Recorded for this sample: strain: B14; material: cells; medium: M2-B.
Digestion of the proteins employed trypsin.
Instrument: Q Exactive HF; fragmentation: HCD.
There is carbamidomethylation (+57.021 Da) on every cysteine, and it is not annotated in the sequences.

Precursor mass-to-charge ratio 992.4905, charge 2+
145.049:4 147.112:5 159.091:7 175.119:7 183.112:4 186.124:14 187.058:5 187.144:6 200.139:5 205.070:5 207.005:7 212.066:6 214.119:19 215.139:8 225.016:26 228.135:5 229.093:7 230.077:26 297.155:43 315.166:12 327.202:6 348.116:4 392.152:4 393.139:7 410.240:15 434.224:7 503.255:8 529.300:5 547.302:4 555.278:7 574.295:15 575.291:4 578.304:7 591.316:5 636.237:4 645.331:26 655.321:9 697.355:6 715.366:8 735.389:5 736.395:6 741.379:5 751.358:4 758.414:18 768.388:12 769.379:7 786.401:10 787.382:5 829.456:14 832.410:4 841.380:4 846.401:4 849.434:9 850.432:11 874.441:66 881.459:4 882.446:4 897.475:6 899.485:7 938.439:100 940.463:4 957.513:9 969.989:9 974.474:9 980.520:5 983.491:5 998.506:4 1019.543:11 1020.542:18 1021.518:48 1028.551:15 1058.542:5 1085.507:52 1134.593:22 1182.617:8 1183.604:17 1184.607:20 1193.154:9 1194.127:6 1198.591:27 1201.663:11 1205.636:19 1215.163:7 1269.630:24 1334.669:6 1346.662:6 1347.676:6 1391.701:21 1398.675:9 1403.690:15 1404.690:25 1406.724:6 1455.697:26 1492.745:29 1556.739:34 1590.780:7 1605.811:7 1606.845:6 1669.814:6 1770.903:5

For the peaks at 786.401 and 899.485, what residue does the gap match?
The match is leucine or isoleucine (L/I): gap 113.084, residue mass 113.084.

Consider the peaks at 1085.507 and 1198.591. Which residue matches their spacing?
A residue mass of 113.084, that of leucine or isoleucine (L/I), matches the observed gap of 113.084.

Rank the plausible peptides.
* NVTITGEALFPGEYAM(+15.99)VR: secure

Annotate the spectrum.
y8 at 938.439 | y8-CH4SO at 874.441 | y9 at 1085.507 | b3-H2O at 297.155 | y14 at 1556.739 | b14 at 1492.745 | y10 at 1198.591 | y13 at 1455.697 | y11 at 1269.630 | y10-CH4SO at 1134.593 | y13-CH4SO at 1391.701 | b12-NH3 M+1 at 1184.607 | y11-CH4SO at 1205.636 | b2 at 214.119 | b12-NH3 at 1183.604 | b10-H2O at 1028.551 | b4-H2O at 410.240 | a2 at 186.124 | b3 at 315.166 | b8-H2O at 768.388 | b8 at 786.401 | y12 at 1398.675 | y5 at 655.321 | b12-H2O at 1182.617 | TI internal at 215.139 | b7 at 715.366 | y1 at 175.119 | b8-NH3 at 769.379 | b9 at 899.485 | TI-CO internal at 187.144 | y15 at 1669.814 | y12-CH4SO at 1334.669 | b7-H2O at 697.355 | b5 at 529.300 | precursor-H2O++ at 983.491 | y7 at 841.380

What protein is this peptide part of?
Putative polysaccharide biosynthesis protein (PBR_2420, D8DUM1), residues 534 to 551.

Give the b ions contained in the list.
b2, b3, b5, b7, b8, b9 and b14.

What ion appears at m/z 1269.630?
The peak at m/z 1269.630 is the ion y11, which here means the last 11 residues (ALFPGEYAMVR), charge 1+.

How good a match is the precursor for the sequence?
The mass error is -5.4 ppm, as the calculated m/z is 992.4959.